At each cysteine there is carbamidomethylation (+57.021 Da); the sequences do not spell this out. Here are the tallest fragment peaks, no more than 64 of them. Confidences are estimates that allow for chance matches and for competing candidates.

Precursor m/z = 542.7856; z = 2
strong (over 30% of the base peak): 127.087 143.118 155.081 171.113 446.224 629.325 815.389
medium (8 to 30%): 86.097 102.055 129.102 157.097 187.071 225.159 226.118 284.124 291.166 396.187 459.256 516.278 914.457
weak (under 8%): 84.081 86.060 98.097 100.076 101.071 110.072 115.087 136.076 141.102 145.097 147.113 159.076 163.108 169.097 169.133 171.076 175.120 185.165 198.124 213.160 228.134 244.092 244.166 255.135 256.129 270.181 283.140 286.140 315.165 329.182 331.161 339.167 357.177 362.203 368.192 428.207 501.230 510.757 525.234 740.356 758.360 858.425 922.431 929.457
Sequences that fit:
#1 GIVGEP(+15.99)GPAGSK	45%
#2 GLVGEP(+15.99)GPAGSK	45%
Annotation for the leading candidate: 84.081 (imm. K-NH3) | 86.097 (imm. L/I) | 102.055 (imm. E) | 127.087 (internal-GP-CO) | 129.102 (y1-H2O) | 141.102 (internal-PA-CO) | 143.118 (a2) | 147.113 (y1) | 155.081 (internal-GP) | 157.097 (internal-VG) | 159.076 (internal-GE-CO) | 169.097 (internal-PA) | 171.076 (internal-P(+15.99)G) | 171.113 (b2) | 185.165 (internal-IV-CO) | 187.071 (internal-GE) | 213.160 (internal-IV) | 226.118 (internal-GPA) | 270.181 (b3) | 283.140 (internal-GPAG) | 286.140 (internal-VGE) | 291.166 (y3) | 315.165 (y7^2+) | 339.167 (internal-P(+15.99)GPA) | 362.203 (y4) | 396.187 (internal-P(+15.99)GPAG) | 459.256 (y5) | 516.278 (y6) | 629.325 (y7) | 740.356 (y8-H2O) | 758.360 (y8) | 815.389 (y9) | 914.457 (y10)

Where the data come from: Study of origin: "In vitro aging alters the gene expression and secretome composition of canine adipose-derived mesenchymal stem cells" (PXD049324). The analysed material came from Canis lupus familiaris. Digestion enzyme: trypsin. The instrument was Q Exactive Plus.